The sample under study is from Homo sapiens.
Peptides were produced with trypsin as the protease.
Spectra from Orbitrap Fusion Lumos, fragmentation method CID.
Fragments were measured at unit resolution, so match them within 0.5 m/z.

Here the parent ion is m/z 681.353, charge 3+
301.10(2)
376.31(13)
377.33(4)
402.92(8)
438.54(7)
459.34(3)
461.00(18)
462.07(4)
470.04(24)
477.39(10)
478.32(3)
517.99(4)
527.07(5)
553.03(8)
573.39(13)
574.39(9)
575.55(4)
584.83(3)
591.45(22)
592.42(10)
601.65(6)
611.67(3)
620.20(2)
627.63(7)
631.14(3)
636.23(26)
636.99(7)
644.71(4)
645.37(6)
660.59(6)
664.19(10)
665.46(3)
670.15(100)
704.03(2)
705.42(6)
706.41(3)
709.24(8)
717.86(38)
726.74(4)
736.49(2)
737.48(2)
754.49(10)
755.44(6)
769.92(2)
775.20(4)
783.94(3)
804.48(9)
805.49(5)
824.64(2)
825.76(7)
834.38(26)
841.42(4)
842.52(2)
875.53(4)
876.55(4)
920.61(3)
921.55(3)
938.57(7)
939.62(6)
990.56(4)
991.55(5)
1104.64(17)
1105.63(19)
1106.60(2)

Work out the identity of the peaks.
834.38 b13++, 470.04 y6++, 591.45 y3+, 1104.64 b8+, 376.31 y1+, 573.39 y3-H2O+, 477.39 y2+, 592.42 y3+ isotope, 754.49 y4+, 804.48 b5+, 938.57 y6+, 705.42 b4+, 755.44 y4+ isotope, 805.49 b5+ isotope, 990.56 b7+, 875.53 b6+, 377.33 y1+ isotope, 921.55 y6-NH3+, 706.41 b4+ isotope, 459.34 y2-H2O+, 478.32 y2+ isotope, 736.49 y4-H2O+

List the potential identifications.
[TMT6plex]-LC[Carbamidomethyl]AMVADNPSYNTK[TMT6plex] - secure, 99%

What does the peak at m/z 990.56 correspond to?
The annotation at m/z 990.56 is b7+, which stands for the first 7 residues (LCAMVAD), charge 1+.

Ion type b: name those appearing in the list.
b4, b5, b6, b7, b8 and b13.